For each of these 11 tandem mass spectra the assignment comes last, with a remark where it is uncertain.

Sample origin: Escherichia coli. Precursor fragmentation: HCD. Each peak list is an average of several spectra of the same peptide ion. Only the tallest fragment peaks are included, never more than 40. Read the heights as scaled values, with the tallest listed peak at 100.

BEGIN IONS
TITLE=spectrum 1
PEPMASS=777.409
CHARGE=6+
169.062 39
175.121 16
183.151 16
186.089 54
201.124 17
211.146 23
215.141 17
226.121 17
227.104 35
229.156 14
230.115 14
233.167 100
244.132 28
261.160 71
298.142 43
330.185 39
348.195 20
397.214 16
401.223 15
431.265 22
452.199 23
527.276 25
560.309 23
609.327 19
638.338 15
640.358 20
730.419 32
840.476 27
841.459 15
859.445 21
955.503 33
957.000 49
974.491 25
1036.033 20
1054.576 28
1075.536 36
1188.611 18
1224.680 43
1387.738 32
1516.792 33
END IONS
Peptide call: GQPSKPFVGVLSAGIN[+0.9840]AASPNKELAKEFLENYLLTDEGLEAVNK
Conf.: 0.20
Runners-up: GQPSKPFVGVLSAGINAASPN[+0.9840]KELAKEFLENYLLTDEGLEAVNK [0.20]; GQPSKPFVGVLSAGINAASPNKELAKEFLEN[+0.9840]YLLTDEGLEAVNK [0.20]
Fragment annotation, assuming the first: b2-NH3 (169.062), b2 (186.089), AAS internal (230.115), y2-NH3 (244.132), y2 (261.160), PFVG internal (401.223), y4 (431.265), y5 (560.309), y7 (730.419), b8 (841.459), y8 (859.445), y9 (974.491), y10 (1075.536), y11 (1188.611)

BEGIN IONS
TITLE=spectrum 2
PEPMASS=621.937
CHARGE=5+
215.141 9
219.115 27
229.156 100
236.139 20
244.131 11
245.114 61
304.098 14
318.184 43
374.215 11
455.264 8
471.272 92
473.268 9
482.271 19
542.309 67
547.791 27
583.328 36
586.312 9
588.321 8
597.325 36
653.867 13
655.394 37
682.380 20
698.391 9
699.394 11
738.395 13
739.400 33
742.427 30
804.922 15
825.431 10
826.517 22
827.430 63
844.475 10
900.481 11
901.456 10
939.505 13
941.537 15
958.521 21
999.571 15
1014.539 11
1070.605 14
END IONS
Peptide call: HKAPTDLSLMVLGNMVTNLINTSIAPAQR
Conf.: 0.90
Modified residues: none
Fragment annotation: y4^2 (236.139), y3 (374.215), NLIN internal (455.264), y4 (471.272), b9-H2O^2 (473.268), b9^2 (482.271), y5 (542.309), b10^2 (547.791), b11-H2O^2 (588.321), b11^2 (597.325), b12^2 (653.867), y6 (655.394), b13^2 (682.380), b14^2 (739.400), y7 (742.427), b15^2 (804.922), y17^2 (900.481), y9-H2O (939.505), y10 (1070.605)

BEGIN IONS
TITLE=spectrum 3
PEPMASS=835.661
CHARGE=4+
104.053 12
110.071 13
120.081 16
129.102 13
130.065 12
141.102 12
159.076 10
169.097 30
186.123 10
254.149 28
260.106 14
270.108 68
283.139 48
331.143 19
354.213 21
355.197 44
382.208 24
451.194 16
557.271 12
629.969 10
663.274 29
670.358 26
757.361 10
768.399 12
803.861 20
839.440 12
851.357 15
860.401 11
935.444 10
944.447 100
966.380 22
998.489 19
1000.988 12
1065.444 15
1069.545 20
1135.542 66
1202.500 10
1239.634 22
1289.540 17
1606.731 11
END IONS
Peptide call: GTLMATLPAN[+0.9840]VPGDIPAIGFISHVDTSPDC[+57.0215]SGK
Conf.: 0.90
Modified residues: deamidation on N10 and carbamidomethylation on C30
Fragment annotation: Imm-M (104.053), Imm-H (110.071), Imm-F (120.081), y1-H2O (129.102), PA-CO internal (141.102), b2 (159.076), PA internal (169.097), y2-H2O (186.123), b3-H2O (254.149), PGD internal (270.108), y4 (451.194), b6-H2O (557.271), y18^3 (629.969), y6 (663.274), b7-H2O (670.358), y22^3 (757.361), y15^2 (803.861), y8 (851.357), y16^2 (860.401), y18-H2O^2 (935.444), y18^2 (944.447), y9 (966.380), y19^2 (1000.988), y10 (1065.444), y22^2 (1135.542), y11 (1202.500), y12 (1289.540)

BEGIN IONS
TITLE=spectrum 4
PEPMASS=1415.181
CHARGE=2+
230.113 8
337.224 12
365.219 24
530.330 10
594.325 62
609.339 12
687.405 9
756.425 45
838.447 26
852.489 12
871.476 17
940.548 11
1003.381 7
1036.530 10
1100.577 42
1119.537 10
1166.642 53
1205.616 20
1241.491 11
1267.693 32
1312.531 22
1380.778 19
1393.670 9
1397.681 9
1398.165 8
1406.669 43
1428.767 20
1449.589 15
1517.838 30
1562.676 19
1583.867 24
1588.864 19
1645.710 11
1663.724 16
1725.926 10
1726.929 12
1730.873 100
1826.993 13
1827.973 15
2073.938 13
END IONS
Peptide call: GPNMMIDEDTHAHLTPEAIPELLER
Conf.: 0.90
Modified residues: none
Fragment annotation: y4 (530.330), y6 (756.425), y7-NH3 (852.489), y8 (940.548), b9 (1003.381), y10 (1166.642), b11 (1241.491), y11 (1267.693), b12 (1312.531), y12 (1380.778), parent-NH3^2 (1406.669), b13 (1449.589), y13 (1517.838), b14 (1562.676), y14 (1588.864), b15-H2O (1645.710), b15 (1663.724), y15 (1725.926), y15 iso1 (1726.929), y16 (1826.993), y16 iso1 (1827.973), b19 (2073.938)

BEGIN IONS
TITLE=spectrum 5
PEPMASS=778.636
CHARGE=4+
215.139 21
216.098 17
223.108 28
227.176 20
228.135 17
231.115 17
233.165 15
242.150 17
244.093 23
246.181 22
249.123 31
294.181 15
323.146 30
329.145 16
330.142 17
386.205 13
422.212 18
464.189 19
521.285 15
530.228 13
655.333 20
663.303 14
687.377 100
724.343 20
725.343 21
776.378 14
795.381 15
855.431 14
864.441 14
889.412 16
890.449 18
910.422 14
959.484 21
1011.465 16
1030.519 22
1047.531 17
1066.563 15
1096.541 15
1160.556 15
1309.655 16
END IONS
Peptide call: GHQVVASSSLVPHN[+0.9840]DPTLLFTN[+0.9840]AGMNQFK
Conf.: 0.85
Modified residues: deamidation on N14 and deamidation on N22
Fragment annotation: N[+0.9840]AG internal (244.093), y2 (294.181), b3 (323.146), b4 (422.212), b5 (521.285), y6 (724.343), y7 (795.381), b17-H2O^2 (855.431), y8 (910.422), y9 (1011.465)

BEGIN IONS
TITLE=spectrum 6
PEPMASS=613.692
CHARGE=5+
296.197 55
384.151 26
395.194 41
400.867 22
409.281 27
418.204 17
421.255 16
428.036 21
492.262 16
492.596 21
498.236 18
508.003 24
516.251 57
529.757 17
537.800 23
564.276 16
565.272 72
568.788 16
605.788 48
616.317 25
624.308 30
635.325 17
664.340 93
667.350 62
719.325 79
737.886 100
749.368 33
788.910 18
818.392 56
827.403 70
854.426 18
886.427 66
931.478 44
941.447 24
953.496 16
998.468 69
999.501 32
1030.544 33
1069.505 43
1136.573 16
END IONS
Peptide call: HAVIHNQSNGSTY[+79.9663]TPLQHIHNGQGAFR
Conf.: 0.65
Runners-up: HAVIHNQSNGSTYT[+79.9663]PLQHIHNGQGAFR [0.10]; HAVIHNQSNGS[+79.9663]TYTPLQHIHNGQGAFR [0.05]
Fragment annotation, assuming the first: b4 (421.255), y13^3 (492.262), y13^3 iso1 (492.596), b10^2 (529.757), y10^2 (568.788), y11-NH3^2 (624.308), y6 (635.325), y13^2 (737.886), y7 (749.368), y8 (886.427), y9 (999.501), y10 (1136.573)

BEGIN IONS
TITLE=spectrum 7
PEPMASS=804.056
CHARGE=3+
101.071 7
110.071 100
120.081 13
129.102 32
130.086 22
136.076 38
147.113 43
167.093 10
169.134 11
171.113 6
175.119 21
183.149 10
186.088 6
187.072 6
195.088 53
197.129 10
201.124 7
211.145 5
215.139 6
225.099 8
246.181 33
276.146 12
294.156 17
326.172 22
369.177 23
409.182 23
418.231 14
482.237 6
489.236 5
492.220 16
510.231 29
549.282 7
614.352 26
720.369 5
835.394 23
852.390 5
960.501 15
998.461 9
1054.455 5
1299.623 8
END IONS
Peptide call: HGVDTPIDYLN[+0.9840]SHGTSTPVGDVK
Conf.: 0.99
Modified residues: deamidation on N11
Fragment annotation: Imm-H (110.071), y1-H2O (129.102), y1-NH3 (130.086), Imm-Y (136.076), y1 (147.113), a2 (167.093), PV-CO internal (169.134), PI-CO internal (183.149), b2 (195.088), PV internal (197.129), PI internal (211.145), SH internal (225.099), y2 (246.181), b3-H2O (276.146), b3 (294.156), PID internal (326.172), PVGD internal (369.177), b4 (409.182), y4 (418.231), a5 (482.237), PIDY internal (489.236), b5-H2O (492.220), b5 (510.231), y11^2 (549.282), y6 (614.352), b7 (720.369), b8 (835.394), y10 (960.501), b9 (998.461), y13 (1299.623)

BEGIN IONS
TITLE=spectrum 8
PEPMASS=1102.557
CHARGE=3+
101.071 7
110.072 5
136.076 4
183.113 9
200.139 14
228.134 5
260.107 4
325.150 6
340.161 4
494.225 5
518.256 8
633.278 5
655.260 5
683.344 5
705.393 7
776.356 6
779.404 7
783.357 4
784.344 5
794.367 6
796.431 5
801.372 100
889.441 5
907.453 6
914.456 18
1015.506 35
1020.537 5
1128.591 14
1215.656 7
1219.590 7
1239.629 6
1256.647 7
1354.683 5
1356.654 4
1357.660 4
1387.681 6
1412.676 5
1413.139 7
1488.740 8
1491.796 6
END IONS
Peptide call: GQTAYSSVILGN[+0.9840]VGN[+0.9840]QLLTMQITLPADDQQK
Conf.: 0.90
Modified residues: deamidation on N12 and deamidation on N15
Fragment annotation: Imm-Q (101.071), Imm-Y (136.076), MQ internal (260.107), b4-H2O (340.161), y4 (518.256), y5 (633.278), PADDQQ internal (655.260), b8-H2O (776.356), y7-H2O (783.357), y7-NH3 (784.344), b8 (794.367), y7 (801.372), b9-H2O (889.441), b9 (907.453), y8 (914.456), y9 (1015.506), b10 (1020.537), y10 (1128.591), y11-NH3 (1239.629), y11 (1256.647), y12 (1387.681), y13 (1488.740)

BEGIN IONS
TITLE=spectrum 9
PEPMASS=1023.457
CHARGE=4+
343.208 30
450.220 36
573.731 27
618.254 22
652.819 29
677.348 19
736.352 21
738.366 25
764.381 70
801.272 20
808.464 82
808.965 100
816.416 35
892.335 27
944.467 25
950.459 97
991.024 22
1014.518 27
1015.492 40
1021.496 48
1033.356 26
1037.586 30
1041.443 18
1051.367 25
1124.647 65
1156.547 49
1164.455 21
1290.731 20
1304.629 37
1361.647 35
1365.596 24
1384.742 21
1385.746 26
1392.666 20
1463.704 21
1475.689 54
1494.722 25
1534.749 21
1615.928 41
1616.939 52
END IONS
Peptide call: HM[+15.9949]NADTDYSIAEAAFN[+0.9840]KGETAM[+15.9949]TINGPWAWSNIDTSK
Conf.: 0.50
Runners-up: HM[+15.9949]NADTDYSIAEAAFNKGETAM[+15.9949]TIN[+0.9840]GPWAWSNIDTSK [0.35]
Fragment annotation, assuming the first: y4 (450.220), b10-H2O^2 (573.731), b11^2 (618.254), y11^2 (652.819), y6 (677.348), y7 (764.381), y8 (950.459), y9 (1021.496), b9-H2O (1033.356), b9 (1051.367), b10 (1164.455), y11 (1304.629), y12 (1361.647), b25^2 (1365.596), y13 (1475.689)

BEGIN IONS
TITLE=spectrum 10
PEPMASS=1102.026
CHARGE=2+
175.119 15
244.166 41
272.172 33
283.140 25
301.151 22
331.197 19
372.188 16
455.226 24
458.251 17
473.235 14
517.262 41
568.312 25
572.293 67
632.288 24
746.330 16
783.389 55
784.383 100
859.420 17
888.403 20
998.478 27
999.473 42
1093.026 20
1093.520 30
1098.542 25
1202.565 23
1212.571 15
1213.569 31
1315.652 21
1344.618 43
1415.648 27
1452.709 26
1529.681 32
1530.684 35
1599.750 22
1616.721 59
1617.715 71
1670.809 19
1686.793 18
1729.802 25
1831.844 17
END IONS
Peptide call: GSMASVAFHLNTQLNN[+0.9840]GESPK
Conf.: 0.99
Modified residues: deamidation on N16
Fragment annotation: y2 (244.166), y3 (331.197), y5 (517.262), y6 (632.288), y7 (746.330), y8 (859.420), b9 (888.403), parent-H2O^2 (1093.026), parent-NH3^2 (1093.520), y11 (1202.565), y12 (1315.652), y13 (1452.709), y15 (1670.809), b16 (1686.793)

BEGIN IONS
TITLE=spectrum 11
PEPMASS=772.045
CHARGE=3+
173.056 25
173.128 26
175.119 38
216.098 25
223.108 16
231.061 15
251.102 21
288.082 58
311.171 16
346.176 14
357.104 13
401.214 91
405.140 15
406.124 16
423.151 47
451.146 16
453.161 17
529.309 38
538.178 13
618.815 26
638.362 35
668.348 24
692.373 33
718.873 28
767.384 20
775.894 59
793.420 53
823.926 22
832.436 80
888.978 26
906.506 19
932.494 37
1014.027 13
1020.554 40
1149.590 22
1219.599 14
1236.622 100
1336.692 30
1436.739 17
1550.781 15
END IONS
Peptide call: GN[+0.9840]DYSILNTVSENLTYKPER
Conf.: 0.99
Modified residues: deamidation on N2
Fragment annotation: b2 (173.056), y1 (175.119), NT internal (216.098), YS-CO internal (223.108), N[+0.9840]D internal (231.061), YS internal (251.102), b3 (288.082), y3 (401.214), a4 (423.151), b4 (451.146), y4 (529.309), b5 (538.178), y10^2 (618.815), y11^2 (668.348), y5 (692.373), y12^2 (718.873), y13-NH3^2 (767.384), y13^2 (775.894), y6 (793.420), y14-NH3^2 (823.926), y14^2 (832.436), y15^2 (888.978), y7 (906.506), y16^2 (932.494), y17^2 (1014.027), y8 (1020.554), y9 (1149.590), y10-NH3 (1219.599), y10 (1236.622), y12 (1436.739), y13 (1550.781)